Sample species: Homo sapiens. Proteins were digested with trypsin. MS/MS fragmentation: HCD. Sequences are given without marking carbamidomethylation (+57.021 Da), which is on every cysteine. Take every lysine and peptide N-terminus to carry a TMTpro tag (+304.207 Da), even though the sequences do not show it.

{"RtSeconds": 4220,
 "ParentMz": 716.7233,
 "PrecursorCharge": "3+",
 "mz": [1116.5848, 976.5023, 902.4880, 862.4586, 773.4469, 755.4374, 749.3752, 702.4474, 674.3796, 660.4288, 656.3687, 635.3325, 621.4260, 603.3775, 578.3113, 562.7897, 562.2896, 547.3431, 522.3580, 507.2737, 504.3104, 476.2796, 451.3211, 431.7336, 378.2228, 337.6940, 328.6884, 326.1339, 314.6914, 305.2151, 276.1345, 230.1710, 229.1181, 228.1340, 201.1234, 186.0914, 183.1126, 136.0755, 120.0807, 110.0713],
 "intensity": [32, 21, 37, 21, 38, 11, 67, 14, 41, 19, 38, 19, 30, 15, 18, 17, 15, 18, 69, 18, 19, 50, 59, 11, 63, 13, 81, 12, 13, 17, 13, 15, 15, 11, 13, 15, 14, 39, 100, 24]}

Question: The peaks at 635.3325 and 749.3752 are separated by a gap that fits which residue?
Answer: The two peaks differ by 114.0427; this matches asparagine (N), residue mass 114.0429.

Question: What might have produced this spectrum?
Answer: SDAGNLNFEFQVAK [0.99]

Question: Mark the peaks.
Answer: 451.3211 -> y1; 522.3580 -> y2; 621.4260 -> y3; 507.2737 -> b2; 578.3113 -> b3; 635.3325 -> b4; 749.3752 -> b5; 862.4586 -> b6; 976.5023 -> b7; 120.0807 -> F immonium; 305.2151 -> tag ion

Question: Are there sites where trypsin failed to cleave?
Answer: Missed cleavages: none.

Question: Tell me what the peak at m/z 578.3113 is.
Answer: m/z 578.3113, ion b3, the first 3 residues (SDA), charge 1+.